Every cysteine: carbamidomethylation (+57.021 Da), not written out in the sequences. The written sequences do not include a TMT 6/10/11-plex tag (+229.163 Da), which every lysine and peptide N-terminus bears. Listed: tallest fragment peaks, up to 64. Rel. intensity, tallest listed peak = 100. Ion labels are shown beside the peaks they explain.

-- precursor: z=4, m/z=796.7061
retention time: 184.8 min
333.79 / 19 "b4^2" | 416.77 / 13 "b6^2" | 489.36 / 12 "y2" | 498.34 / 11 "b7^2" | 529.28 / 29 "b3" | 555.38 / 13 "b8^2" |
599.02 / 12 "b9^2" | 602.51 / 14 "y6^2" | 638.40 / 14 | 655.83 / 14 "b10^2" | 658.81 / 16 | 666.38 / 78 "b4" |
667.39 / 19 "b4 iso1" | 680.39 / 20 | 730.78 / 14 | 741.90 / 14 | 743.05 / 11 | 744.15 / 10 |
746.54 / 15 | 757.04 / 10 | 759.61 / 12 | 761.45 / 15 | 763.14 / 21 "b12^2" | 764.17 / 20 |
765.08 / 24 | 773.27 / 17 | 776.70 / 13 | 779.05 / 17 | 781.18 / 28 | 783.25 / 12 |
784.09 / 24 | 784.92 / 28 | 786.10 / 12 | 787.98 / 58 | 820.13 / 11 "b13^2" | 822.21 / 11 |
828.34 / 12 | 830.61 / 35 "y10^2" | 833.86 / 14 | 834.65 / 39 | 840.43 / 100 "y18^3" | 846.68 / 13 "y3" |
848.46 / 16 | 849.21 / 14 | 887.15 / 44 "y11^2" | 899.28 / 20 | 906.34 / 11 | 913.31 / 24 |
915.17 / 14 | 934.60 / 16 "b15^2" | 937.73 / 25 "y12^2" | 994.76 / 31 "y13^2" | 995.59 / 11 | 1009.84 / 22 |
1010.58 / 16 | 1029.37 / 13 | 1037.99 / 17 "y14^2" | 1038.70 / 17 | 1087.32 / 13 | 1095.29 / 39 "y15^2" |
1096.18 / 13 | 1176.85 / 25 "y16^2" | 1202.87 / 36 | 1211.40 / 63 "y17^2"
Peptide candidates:
  SIVHPS(-h2o)YNSNTLNNDIMLIKLK [0.85]
Calculated mass: 3182.8094 Da
Precursor error: -4.4 ppm
Matched intensity: 48%
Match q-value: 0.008
Order taken from the database: S1-V3, N14-D15, M17-I19, L21-K22

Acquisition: Sample: Rattus norvegicus. Rats were fed a choline-deficient L-amino acid-defined (CDAA) diet with cholesterol to induce NASH or a choline-supplemented (CSAA) control diet, and liver and plasma were profiled by TMT proteomics at 12 weeks to find fibrosis-predictive plasma biomarkers. Healthy and diseased animals were distributed equally across TMT plexes, and the results were integrated with liver RNA-Seq and histology. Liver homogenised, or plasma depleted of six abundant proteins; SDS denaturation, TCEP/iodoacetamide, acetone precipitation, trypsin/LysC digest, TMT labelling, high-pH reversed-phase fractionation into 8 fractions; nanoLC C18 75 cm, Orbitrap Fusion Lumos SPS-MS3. Proteolysis: trypsin. Fragmentation was carried out by CID, with Orbitrap Fusion Lumos as the instrument. Low-resolution MS/MS; allow 0.5 m/z on fragment masses.